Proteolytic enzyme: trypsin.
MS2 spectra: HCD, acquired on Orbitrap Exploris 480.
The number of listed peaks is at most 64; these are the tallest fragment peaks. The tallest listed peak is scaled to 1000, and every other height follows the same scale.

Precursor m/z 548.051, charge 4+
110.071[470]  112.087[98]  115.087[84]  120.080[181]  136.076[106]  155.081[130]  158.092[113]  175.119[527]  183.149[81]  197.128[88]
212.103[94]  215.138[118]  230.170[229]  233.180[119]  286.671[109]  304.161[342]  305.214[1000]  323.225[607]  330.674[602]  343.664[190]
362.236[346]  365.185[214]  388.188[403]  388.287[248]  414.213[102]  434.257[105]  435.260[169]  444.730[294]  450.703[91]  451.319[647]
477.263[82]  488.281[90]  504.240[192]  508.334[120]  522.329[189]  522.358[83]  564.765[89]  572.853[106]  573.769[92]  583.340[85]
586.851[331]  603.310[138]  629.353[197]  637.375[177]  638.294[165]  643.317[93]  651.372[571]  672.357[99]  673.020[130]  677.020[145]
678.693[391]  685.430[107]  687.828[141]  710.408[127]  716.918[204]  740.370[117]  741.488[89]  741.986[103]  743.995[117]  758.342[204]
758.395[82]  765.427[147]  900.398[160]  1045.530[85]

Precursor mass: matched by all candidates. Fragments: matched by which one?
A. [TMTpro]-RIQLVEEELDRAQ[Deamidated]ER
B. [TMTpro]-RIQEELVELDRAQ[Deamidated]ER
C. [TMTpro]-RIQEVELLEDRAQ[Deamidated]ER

A - [TMTpro]-RIQLVEEELDRAQ[Deamidated]ER. For the b and y ions, the match counts are 15 for A, 11 for B and 9 for C.

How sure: 98%
Labelled peaks: 175.119 = y1 +R, 304.161 = y2 +E, 504.240 = y4 +AQ[Deamidated], 330.674 = y5++ +R, 388.188 = y6++ +D, 444.730 = y7++ +L, 573.769 = y9++ +EE, 638.294 = y10++ +E, 687.828 = y11++ +V, 522.329 = b6++, 586.851 = b7++ +E, 651.372 = b8++ +E, 765.427 = b10++ +LD, 629.353 = b13+++ +RAQ[Deamidated], 672.357 = b14+++ +E, 158.092 = y1-NH3, 643.317 = y5-NH3, 758.342 = y6-NH3, 564.765 = y9-H2O++, 685.430 = b3-NH3, 112.087 = immonium R-NH3, 305.214 = intact tag